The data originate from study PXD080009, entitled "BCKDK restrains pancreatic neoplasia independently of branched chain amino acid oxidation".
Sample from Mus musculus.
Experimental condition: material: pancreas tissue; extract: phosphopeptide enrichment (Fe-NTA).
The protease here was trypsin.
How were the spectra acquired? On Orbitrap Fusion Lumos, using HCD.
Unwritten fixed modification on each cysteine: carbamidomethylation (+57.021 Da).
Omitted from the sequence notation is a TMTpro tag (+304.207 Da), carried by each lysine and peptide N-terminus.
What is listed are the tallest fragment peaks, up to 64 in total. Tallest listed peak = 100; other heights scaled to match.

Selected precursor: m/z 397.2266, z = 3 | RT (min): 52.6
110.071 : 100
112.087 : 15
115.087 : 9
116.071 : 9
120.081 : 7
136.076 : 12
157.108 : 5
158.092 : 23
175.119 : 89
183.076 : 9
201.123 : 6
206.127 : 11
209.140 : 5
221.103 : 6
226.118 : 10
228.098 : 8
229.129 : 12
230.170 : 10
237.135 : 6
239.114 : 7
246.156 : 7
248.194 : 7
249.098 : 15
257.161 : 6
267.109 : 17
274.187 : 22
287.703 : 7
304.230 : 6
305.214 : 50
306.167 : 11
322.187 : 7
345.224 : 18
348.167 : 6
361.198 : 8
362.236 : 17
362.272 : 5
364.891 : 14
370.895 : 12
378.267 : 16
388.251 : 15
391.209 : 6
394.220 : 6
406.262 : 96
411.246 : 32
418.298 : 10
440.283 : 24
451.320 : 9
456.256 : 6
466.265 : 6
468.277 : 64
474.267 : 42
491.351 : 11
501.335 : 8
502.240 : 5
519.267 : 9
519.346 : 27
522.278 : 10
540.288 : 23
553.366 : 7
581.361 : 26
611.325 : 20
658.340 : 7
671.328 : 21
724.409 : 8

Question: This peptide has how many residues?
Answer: 7 amino acid residues.

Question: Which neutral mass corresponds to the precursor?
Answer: From (m/z − 1.00728) × 3 we get 1188.658 Da.

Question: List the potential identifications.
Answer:
  TIMEHVR, probability 99%

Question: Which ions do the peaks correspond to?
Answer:
175.119 y1 +R
274.187 y2 +V
411.246 y3 +H
206.127 y3^2+
540.288 y4 +E
671.328 y5 +M
406.262 b1 +T
519.346 b2 +I
157.108 y1-18
158.092 y1-17
257.161 y2-17
394.220 y3-17
522.278 y4-18
501.335 b2-18
378.267 a1
491.351 a2
209.140 internal-HV-28
237.135 internal-HV
239.114 internal-EH-28
249.098 internal-EH-18
267.109 internal-EH
110.071 H immonium
112.087 R-17 immonium
305.214 whole tag